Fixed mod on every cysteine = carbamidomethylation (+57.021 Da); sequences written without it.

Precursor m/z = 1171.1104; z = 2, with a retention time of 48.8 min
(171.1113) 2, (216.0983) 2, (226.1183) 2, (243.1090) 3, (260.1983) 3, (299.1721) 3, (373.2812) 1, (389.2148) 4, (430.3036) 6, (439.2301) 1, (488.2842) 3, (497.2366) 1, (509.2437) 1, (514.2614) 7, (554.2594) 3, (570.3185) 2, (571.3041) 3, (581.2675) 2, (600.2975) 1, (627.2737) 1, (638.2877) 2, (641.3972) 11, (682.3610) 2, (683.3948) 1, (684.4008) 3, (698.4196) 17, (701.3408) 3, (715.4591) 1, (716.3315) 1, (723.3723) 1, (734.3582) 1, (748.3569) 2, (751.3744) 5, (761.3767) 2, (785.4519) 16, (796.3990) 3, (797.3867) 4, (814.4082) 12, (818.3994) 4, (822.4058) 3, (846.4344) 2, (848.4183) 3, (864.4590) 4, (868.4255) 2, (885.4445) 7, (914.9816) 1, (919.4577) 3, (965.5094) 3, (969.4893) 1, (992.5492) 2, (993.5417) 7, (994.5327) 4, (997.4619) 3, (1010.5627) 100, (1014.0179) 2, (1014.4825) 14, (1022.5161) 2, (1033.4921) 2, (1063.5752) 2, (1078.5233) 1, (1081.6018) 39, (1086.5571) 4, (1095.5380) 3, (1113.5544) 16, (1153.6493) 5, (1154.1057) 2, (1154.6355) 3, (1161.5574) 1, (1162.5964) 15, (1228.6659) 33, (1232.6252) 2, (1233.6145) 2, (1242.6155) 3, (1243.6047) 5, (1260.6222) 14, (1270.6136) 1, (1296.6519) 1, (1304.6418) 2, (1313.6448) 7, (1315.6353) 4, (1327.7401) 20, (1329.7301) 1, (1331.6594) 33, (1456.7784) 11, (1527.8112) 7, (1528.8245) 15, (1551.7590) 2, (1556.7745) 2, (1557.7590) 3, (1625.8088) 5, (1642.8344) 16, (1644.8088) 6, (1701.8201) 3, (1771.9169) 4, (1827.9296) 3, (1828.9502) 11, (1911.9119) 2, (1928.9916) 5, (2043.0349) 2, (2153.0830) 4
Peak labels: 1010.5627 y10; 1081.6018 y11; 1331.6594 b13; 1228.6659 y12; 1327.7401 y13; 698.4196 y7; 785.4519 y8; 1113.5544 b11; 1642.8344 y16; 1162.5964 parent-NH3^2; 1014.4825 b10; 1260.6222 b12; 814.4082 b8; 1456.7784 y14; 641.3972 y6; 1313.6448 b13-H2O; 885.4445 b9; 1527.8112 y15; 514.2614 b5; 993.5417 y10-NH3; 430.3036 y4; 1243.6047 b12-NH3; 1928.9916 y19; 1625.8088 b16-H2O; 797.3867 b8-NH3; 2153.0830 y21-H2O; 822.4058 b16^2; 299.1721 b3; 260.1983 y2; 796.3990 b8-H2O; 1242.6155 b12-H2O; 997.4619 b10-NH3; 243.1090 internal QN; 554.2594 b6-NH3; 1095.5380 b11-H2O; 171.1113 b2; 2043.0349 y20; 581.2675 internal PQSGPN; 1063.5752 y11-H2O; 682.3610 b7-NH3; 1556.7745 b15; 226.1183 internal PQ; 1911.9119 b19; 868.4255 b9-NH3; 992.5492 y10-H2O; 216.0983 internal NT; 1232.6252 a12; 373.2812 y3; 497.2366 b5-NH3
Sequences that fit:
1. GLQNTGKDAEVFAPQSGPNGLIK, probability 0.99
Chemical formula: C102H165N29O34 | Monoisotopic mass: 2340.2074 Da | Bond coverage: 17 of 22 | Neutral mass: 2340.206 Da | Stretches of unproven order: G1-L2, G6-K7, P14-Q15, P18-N19, I22-K23

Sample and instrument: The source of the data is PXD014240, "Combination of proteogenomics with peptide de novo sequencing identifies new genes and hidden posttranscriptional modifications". Species sampled: Sordaria macrospora. Recorded for this sample: strain: R19027 (wild type); genotype: wild type; genome: PRJNA391581; material: mycelium; time: 7 days; medium: BMM liquid medium; method: trypsin digestion, pH 8. The digest was prepared with trypsin.